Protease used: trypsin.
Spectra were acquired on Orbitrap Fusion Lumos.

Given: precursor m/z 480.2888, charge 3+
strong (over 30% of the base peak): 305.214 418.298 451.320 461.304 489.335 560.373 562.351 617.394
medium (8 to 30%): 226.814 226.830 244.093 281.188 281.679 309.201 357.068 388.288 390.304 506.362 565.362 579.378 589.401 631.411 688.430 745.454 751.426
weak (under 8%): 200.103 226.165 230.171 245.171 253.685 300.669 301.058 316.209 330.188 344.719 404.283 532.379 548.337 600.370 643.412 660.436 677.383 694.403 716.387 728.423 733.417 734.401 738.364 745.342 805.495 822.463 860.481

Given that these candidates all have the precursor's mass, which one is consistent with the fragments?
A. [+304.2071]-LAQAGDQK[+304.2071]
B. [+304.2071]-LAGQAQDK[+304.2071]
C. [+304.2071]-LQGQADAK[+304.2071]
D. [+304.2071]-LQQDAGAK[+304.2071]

[+304.2071]-LAQAGDQK[+304.2071], option A. Series b and y, matched ions: 12 for A, 6 for B, 3 for C and 5 for D.

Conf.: confident, 99%
Assignments:
ion	m/z
b2	489.335
y1	451.320
b1	418.298
b3	617.394
whole tag	305.214
y2-NH3	562.351
y2	579.378
b5	745.454
b4	688.430
y4	751.426
a1	390.304
a3	589.401
y2-NH3^2	281.679
int DQ	244.093
y3	694.403
y5	822.463
b6	860.481
b5-NH3	728.423
int AQ	200.103
y1^2	226.165
a4	660.436
y4-H2O	733.417
y3-NH3	677.383
b3-NH3	600.370
y4-NH3	734.401